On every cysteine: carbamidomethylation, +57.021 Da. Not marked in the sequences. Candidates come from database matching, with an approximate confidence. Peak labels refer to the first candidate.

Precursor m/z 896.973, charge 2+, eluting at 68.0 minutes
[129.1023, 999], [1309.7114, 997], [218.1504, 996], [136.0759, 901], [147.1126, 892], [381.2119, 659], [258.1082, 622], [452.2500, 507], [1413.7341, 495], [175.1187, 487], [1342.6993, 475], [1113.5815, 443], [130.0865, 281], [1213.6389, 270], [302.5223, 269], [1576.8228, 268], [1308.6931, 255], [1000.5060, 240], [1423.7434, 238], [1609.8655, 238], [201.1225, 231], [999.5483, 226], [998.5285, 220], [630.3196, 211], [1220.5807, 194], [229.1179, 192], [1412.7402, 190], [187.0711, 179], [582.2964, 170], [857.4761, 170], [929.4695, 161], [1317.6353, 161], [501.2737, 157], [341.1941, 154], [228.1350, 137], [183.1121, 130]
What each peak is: 147.1126: y1 | 218.1504: y2 | 381.2119: y3 | 452.2500: y4 | 630.3196: b6 | 929.4695: b9 | 1000.5060: b10 | 1113.5815: b11 | 1412.7402: b14 | 129.1023: y1-H2O | 130.0865: y1-NH3 | 201.1225: y2-NH3 | 229.1179: internal-VE | 136.0759: Imm-Y
Leading candidate: LTGRSDEAVALVEAYAK
Chance of being right: 0.99
Modifications: none | Molecular formula: C78H129N21O27 | Intensity explained: 51% | Backbone bonds with an ion: 8 of 16 | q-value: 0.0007 | Precursor neutral mass: 1791.931 Da | Order not shown by the fragments: L1-D6, E7-V9, V12-E13

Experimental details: The sample material stems from Microbacterium sp. Sample details: strain: HG3. Digestion enzyme: trypsin. The instrument used was Q Exactive HF.